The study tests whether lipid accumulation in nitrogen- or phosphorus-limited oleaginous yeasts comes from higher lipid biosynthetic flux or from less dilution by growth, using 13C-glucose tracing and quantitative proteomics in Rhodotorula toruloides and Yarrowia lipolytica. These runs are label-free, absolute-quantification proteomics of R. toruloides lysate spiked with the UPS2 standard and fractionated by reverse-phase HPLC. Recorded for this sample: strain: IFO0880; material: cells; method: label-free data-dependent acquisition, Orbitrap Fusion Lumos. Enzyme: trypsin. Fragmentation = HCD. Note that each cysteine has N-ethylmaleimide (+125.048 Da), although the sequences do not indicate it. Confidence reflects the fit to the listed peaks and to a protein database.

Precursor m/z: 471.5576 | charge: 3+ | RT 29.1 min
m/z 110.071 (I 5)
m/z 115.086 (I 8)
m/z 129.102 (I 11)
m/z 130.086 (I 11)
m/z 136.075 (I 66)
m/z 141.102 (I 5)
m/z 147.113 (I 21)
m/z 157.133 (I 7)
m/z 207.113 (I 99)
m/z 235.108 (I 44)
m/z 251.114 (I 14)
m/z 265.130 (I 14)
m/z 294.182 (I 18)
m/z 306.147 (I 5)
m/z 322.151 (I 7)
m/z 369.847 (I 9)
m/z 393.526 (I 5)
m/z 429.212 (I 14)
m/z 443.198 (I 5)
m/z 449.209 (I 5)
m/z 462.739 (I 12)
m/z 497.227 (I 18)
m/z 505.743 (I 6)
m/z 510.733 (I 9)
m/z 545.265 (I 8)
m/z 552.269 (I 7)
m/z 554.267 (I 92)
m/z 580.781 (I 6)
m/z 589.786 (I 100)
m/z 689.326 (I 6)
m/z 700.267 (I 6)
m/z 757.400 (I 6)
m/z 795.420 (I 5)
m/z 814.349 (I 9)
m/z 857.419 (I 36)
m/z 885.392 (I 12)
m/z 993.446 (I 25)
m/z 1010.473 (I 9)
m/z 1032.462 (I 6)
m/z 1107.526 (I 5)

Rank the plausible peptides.
AYAPH(+15.99)PAHEEFK
Estimated confidence: 90%

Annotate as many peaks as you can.
110.071 is imm. H; 129.102 is y(1)-H2O; 130.086 is y(1)-NH3; 136.075 is imm. Y; 147.113 is y(1); 207.113 is a(2); 235.108 is b(2); 251.114 is internal PH(+15.99); 294.182 is y(2); 306.147 is b(3); 322.151 is internal APH(+15.99); 369.847 is y(9)^3; 393.526 is y(10)^3; 429.212 is y(7)^2; 497.227 is y(8)-NH3^2; 505.743 is y(8)^2; 545.265 is y(9)-H2O^2; 552.269 is y(4); 554.267 is y(9)^2; 580.781 is y(10)-H2O^2; 589.786 is y(10)^2; 689.326 is y(5); 857.419 is y(7); 993.446 is y(8)-NH3; 1010.473 is y(8); 1107.526 is y(9)